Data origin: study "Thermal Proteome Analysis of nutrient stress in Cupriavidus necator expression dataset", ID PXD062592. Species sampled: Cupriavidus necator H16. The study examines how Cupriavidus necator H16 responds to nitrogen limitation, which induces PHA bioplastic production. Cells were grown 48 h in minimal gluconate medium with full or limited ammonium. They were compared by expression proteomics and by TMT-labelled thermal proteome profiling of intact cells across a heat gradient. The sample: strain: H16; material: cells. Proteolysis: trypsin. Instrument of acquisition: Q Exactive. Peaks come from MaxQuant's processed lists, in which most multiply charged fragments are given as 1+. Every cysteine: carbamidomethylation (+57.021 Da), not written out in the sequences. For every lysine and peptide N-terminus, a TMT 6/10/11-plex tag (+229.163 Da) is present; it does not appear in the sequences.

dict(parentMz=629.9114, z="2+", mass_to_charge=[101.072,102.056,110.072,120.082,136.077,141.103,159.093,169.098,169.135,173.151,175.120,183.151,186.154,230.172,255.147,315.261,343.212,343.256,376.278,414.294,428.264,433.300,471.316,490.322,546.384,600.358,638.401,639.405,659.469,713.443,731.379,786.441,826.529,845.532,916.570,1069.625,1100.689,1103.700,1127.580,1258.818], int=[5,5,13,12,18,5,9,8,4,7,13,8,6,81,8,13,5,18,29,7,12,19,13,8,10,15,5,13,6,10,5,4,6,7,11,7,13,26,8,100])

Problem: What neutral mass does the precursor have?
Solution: Result 1257.808 Da; calc: (m/z − 1.00728) × 2.

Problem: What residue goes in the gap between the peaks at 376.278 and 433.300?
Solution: Here the gap is 57.022, a match for glycine (G) with its residue mass of 57.021.

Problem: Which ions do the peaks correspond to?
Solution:
  376.278 y1
  433.300 y2
  546.384 y3
  659.469 y4
  845.532 y6
  916.570 y7
  343.256 b1
  414.294 b2
  471.316 b3
  600.358 b4
  713.443 b5
  826.529 b6
  315.261 a1
  1258.818 p
  102.056 imm E
  230.172 intact tag

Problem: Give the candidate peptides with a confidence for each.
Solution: LAGELLGK [0.99]

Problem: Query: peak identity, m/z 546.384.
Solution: The peak at m/z 546.384 is assigned to y3, which represents the last 3 residues (LGK), charge 1+.

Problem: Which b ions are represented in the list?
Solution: b1, b2, b3, b4, b5 and b6.

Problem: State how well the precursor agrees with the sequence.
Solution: Using the theoretical m/z of 629.9104, one obtains an error of +1.6 ppm.